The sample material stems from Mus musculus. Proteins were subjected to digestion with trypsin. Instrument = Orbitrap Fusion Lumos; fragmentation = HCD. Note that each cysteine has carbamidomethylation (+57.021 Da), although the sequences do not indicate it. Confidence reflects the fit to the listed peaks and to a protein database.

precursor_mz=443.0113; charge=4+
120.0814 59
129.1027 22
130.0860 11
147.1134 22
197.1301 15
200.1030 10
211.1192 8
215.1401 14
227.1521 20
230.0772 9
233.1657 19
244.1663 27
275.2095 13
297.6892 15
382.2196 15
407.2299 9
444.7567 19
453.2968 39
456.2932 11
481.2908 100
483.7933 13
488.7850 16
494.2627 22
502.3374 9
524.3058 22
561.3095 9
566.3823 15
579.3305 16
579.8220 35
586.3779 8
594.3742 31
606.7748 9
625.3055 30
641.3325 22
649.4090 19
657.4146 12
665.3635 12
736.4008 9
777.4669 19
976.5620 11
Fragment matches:
y1+ 147.1134
y2+ 275.2095
y4+ 502.3374
y5+ 649.4090
y6+ 777.4669
y8+ 976.5620
y8++ 488.7850
y9++ 524.3058
b4+ 382.2196
b5+ 481.2908
b6+ 594.3742
b6++ 297.6892
y1-H2O+ 129.1027
y1-NH3+ 130.0860
y7-NH3++ 444.7567
y10-NH3++ 579.8220
b2-NH3+ 211.1192
a5+ 453.2968
a6+ 566.3823
int. QA 200.1030
immonium F 120.0814
Sequences that fit:
  ARPGVLQAAQQFNIKK [confident]
Modified residues: none; Formula: C79H133N25O21; Matched intensity: 64%; Backbone bonds with an ion: 10 of 15; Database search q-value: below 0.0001; Taxon: Mus musculus; Observed mass: 1768.016 Da